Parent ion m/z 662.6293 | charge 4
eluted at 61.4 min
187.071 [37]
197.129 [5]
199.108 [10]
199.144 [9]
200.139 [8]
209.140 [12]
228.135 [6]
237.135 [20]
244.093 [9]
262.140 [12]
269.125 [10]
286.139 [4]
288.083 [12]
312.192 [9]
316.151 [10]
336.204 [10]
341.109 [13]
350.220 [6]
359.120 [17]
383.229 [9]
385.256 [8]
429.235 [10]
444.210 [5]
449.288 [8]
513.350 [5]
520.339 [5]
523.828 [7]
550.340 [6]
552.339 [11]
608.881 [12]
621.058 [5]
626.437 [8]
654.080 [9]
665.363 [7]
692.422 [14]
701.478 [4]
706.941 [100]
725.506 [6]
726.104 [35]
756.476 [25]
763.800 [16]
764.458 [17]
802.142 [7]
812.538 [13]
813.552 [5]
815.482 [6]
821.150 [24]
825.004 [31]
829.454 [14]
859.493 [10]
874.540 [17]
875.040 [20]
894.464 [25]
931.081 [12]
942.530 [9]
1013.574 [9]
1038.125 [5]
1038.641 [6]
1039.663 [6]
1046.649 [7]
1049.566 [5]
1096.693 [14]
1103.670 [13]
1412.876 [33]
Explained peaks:
| m/z | ion |
|---|---|
| 385.256 | y3 |
| 513.350 | y4 |
| 626.437 | y5 |
| 725.506 | y6 |
| 812.538 | y7 |
| 1046.649 | y9 |
| 523.828 | y9++ |
| 1103.670 | y10 |
| 552.339 | y10++ |
| 608.881 | y11++ |
| 1412.876 | y13 |
| 706.941 | y13++ |
| 756.476 | y14++ |
| 825.004 | y15++ |
| 550.340 | y15+++ |
| 874.540 | y16++ |
| 931.081 | y17++ |
| 621.058 | y17+++ |
| 654.080 | y18+++ |
| 1038.125 | y19++ |
| 692.422 | y19+++ |
| 726.104 | y20+++ |
| 763.800 | y21+++ |
| 802.142 | y22+++ |
| 821.150 | y23+++ |
| 859.493 | y24+++ |
| 187.071 | b2 |
| 244.093 | b3 |
| 359.120 | b4 |
| 341.109 | b4-H2O |
| 197.129 | int(VP) |
| 209.140 | int(VH-CO) |
| 237.135 | int(VH) |
| 286.139 | int(GDL) |
| 288.083 | int(DGD) |
| 316.151 | int(TDV) |
| 336.204 | int(VHV) |
| 350.220 | int(LVH) |
| 429.235 | int(LTDV) |
| 449.288 | int(VLVH) |
| 813.552 | y7 M+1 |
| 875.040 | y16++ M+1 |
| 1038.641 | y19++ M+1 |
Candidate sequences:
1. ADGDLTDVLVHVPVIGPHSVIKPLR (0.99)
Elemental formula: C120H199N33O34
Monoisotopic mass: 2646.4857 Da
Mass error: +0.9 ppm
Explained intensity: 76%
Bonds covered: 20 of 24
Organism: Photorhabdus laumondii
Observed mass: 2646.488 Da
Residues the ladder does not order: P13-V14, P17-H18, P23-R25

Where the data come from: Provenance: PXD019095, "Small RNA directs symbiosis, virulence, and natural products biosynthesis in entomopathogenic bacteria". Sample: Photorhabdus laumondii. Proteolysis was carried out with trypsin. The mass spectrometer was Q Exactive.